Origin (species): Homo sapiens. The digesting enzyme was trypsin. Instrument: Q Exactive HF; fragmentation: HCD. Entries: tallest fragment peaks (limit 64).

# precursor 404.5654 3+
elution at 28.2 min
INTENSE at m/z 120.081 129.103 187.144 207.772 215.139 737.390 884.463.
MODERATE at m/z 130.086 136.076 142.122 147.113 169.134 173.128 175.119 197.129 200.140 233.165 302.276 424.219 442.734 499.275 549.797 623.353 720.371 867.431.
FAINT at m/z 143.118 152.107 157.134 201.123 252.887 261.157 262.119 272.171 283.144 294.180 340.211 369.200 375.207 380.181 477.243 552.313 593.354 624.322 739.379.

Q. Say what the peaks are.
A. immonium F 120.081 | y1-H2O 129.103 | y1-NH3 130.086 | immonium Y 136.076 | y1 147.113 | a2 187.144 | b2-H2O 197.129 | int AK 200.140 | b2 215.139 | y2 261.157 | int FN 262.119 | y6(2+) 369.200 | y3 424.219 | y7(2+) 442.734 | int NAKY 477.243 | y8(2+) 499.275 | y9(2+) 549.797 | y4 552.313 | y5 623.353 | y6-NH3 720.371 | y6 737.390 | y7-NH3 867.431 | y7 884.463

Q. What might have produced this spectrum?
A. LTLFNAKYNK
Confidence in the match: very strong, 99%

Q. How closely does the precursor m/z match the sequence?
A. Against the calculated m/z of 404.5643, the error is +2.8 ppm.

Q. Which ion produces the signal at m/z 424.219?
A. What appears at m/z 424.219 is y3, namely the last 3 residues (YNK), charge 1+.